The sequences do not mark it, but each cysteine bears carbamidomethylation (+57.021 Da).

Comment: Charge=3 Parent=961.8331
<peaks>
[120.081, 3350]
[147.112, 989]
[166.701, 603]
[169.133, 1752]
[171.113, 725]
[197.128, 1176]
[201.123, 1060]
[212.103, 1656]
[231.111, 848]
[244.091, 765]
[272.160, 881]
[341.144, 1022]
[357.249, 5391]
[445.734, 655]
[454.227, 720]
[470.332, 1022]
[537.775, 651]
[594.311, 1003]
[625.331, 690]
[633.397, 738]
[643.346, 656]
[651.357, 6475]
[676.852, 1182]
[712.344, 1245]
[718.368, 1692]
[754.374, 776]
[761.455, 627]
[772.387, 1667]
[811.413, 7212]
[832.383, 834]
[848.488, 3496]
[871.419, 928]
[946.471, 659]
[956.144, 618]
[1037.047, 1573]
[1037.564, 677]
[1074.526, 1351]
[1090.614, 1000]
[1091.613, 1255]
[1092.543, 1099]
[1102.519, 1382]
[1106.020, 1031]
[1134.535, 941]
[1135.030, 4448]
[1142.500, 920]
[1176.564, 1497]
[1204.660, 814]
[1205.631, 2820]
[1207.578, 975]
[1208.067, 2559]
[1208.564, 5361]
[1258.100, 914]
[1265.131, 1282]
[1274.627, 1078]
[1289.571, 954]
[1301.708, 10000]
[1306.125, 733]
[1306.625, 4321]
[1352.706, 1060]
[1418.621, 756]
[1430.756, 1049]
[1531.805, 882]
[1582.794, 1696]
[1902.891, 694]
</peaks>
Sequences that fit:
#1 (+43.01)-ISSLMHVPPSLFTEPNEISQYLPIK (0.99)
Formula: C132H207N31O39S | Calculated mass: 2882.4888 Da | Precursor error: -3.9 ppm | Share of listed intensity explained: 63% | Protein: TIP41-like protein (TIPRL, O75663) | Protein positions: 221-245 | Neutral mass: 2882.477 Da | Stretches of unproven order: I1-H6, P8-S10, E17-I18, P23-I24
What each peak is: F immonium at 120.081, y1 at 147.112, internal-VP-CO at 169.133, internal-VP at 197.128, internal-SL at 201.123, internal-PN at 212.103, internal-NE at 244.091, internal-EPN at 341.144, y3 at 357.249, b8-H2O^2 at 445.734, internal-PNEI at 454.227, y4 at 470.332, b10-H2O^2 at 537.775, b11-H2O^2 at 594.311, y5 at 633.397, internal-PPSLFT at 643.346, y11^2 at 651.357, b12^2 at 676.852, b6 at 712.344, b13-H2O^2 at 718.368, y6 at 761.455, b7 at 811.413, y7 at 848.488, y18^2 at 1037.047, y9 at 1090.614, y9 isotope at 1091.613, b10 at 1092.543, y10 at 1204.660, b11 at 1205.631, b21^2 at 1207.578, y11 at 1301.708, b12 at 1352.706, y12 at 1430.756, y13 at 1531.805, b14 at 1582.794

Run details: Taxonomy: Homo sapiens. Sample conditions: clinical group: histologically normal; time: fetal; material: brain; extract: SDS-PAGE gel protein fractionation; method: gel fractionation, LTQ Orbitrap Velos; fraction: 21. Digest: trypsin. Method used for fragmentation: HCD.